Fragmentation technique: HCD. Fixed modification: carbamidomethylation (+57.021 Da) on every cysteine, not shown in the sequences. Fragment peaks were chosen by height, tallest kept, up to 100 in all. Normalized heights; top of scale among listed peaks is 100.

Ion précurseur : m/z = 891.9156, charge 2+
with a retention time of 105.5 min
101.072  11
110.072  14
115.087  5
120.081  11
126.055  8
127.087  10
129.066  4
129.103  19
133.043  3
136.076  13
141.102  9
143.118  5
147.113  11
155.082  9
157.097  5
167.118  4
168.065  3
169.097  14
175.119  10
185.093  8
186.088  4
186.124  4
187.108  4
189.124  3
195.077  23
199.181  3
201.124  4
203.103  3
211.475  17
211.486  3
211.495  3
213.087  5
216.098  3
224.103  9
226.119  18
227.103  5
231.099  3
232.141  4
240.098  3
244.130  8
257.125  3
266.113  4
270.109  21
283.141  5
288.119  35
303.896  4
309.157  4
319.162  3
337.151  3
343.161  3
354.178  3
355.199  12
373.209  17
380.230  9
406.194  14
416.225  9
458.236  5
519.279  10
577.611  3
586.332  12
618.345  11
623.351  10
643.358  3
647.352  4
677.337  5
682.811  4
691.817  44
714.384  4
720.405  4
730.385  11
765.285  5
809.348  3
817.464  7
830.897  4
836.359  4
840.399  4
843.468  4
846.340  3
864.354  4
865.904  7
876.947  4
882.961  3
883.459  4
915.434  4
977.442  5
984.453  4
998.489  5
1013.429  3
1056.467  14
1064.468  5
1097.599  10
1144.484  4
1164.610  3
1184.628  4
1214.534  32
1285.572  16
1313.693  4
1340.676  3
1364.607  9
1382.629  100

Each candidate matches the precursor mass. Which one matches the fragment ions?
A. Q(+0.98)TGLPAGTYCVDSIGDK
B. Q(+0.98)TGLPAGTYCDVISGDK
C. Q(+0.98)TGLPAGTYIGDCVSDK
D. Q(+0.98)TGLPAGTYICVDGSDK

Best fit: B
Matched ions (b and y): 10 for A, 12 for B, 8 for C and 9 for D.

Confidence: confident
Fragment annotation: 101.072 int. AG-CO | 129.066 int. AG | 129.103 y1-H2O | 133.043 C(cam) immonium | 136.076 Y immonium | 141.102 int. PA-CO | 147.113 y1 | 169.097 int. PA | 201.124 int. IS | 203.103 a2 | 213.087 b2-H2O | 226.119 int. PAG | 231.099 b2 | 244.130 y2-H2O | 270.109 b3-H2O | 288.119 b3 | 319.162 y3 | 406.194 y4 | 519.279 y5 | 618.345 y6 | 682.811 y13-H2O^2+ | 691.817 y13^2+ | 1056.467 y9 | 1214.534 y11 | 1285.572 y12 | 1364.607 y13-H2O | 1382.629 y13